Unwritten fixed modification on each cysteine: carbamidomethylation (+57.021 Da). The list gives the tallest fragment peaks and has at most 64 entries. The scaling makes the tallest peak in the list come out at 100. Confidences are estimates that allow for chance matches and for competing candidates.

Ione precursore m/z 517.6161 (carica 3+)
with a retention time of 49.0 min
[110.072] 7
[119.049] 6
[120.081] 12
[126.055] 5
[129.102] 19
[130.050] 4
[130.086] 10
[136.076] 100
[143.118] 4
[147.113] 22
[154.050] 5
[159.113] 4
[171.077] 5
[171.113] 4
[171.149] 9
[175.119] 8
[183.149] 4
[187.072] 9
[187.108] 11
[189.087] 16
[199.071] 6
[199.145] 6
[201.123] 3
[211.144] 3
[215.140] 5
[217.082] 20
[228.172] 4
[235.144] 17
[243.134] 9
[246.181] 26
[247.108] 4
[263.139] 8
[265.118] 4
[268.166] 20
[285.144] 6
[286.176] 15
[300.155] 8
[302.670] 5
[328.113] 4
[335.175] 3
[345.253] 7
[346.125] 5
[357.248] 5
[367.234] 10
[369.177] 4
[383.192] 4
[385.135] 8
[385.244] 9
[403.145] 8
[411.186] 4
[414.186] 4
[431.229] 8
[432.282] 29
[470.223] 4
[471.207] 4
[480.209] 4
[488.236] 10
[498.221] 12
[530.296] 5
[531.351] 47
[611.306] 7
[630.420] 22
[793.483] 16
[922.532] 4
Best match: SEEGLLEYVVSVVK, probability 0.99
Modifications: none; Share of listed intensity explained: 78%; From protein: Tegumental antigen (EmuJ_001201000, A0A068XYX1); Organism: Echinococcus multilocularis; Neutral mass: 1549.826 Da; Residues the ladder does not order: S1-E2
Fragment assignments:
[110.072] 7 [n/a]
[119.049] 6 [n/a]
[120.081] 12 [n/a]
[126.055] 5 [n/a]
[129.102] 19 [y_1-H2O]
[130.050] 4 [n/a]
[130.086] 10 [y_1-NH3]
[136.076] 100 [imm Y]
[143.118] 4 [int(GL-CO)]
[147.113] 22 [y_1]
[154.050] 5 [n/a]
[159.113] 4 [int(VS-CO)]
[171.077] 5 [n/a]
[171.113] 4 [int(GL)]
[171.149] 9 [int(VV-CO)]
[175.119] 8 [n/a]
[183.149] 4 [n/a]
[187.072] 9 [int(EG)]
[187.108] 11 [int(VS)]
[189.087] 16 [a_2]
[199.071] 6 [b_2-H2O]
[199.145] 6 [int(VV)]
[201.123] 3 [n/a]
[211.144] 3 [n/a]
[215.140] 5 [int(LE-CO)]
[217.082] 20 [b_2]
[228.172] 4 [y_2-H2O]
[235.144] 17 [int(YV-CO)]
[243.134] 9 [int(LE)]
[246.181] 26 [y_2]
[247.108] 4 [n/a]
[263.139] 8 [int(YV)]
[265.118] 4 [n/a]
[268.166] 20 [int(VVS-H2O)]
[285.144] 6 [n/a]
[286.176] 15 [int(VVS)]
[300.155] 8 [int(EGL)]
[302.670] 5 [n/a]
[328.113] 4 [b_3-H2O]
[335.175] 3 [n/a]
[345.253] 7 [y_3]
[346.125] 5 [b_3]
[357.248] 5 [n/a]
[367.234] 10 [n/a]
[369.177] 4 [n/a]
[383.192] 4 [n/a]
[385.135] 8 [b_4-H2O]
[385.244] 9 [int(VVSV)]
[403.145] 8 [b_4]
[411.186] 4 [n/a]
[414.186] 4 [n/a]
[431.229] 8 [n/a]
[432.282] 29 [y_4]
[470.223] 4 [n/a]
[471.207] 4 [n/a]
[480.209] 4 [n/a]
[488.236] 10 [n/a]
[498.221] 12 [b_5-H2O]
[530.296] 5 [n/a]
[531.351] 47 [y_5]
[611.306] 7 [b_6-H2O]
[630.420] 22 [y_6]
[793.483] 16 [y_7]
[922.532] 4 [y_8]

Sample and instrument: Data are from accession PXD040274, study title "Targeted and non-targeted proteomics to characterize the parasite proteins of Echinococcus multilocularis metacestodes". Sample origin: Echinococcus multilocularis. Experimental condition: material: metacestode vesicle tissue; method: nanoLC C18, Q Exactive, data-dependent label-free. The sample was digested using trypsin. The experiment used HCD for fragmentation.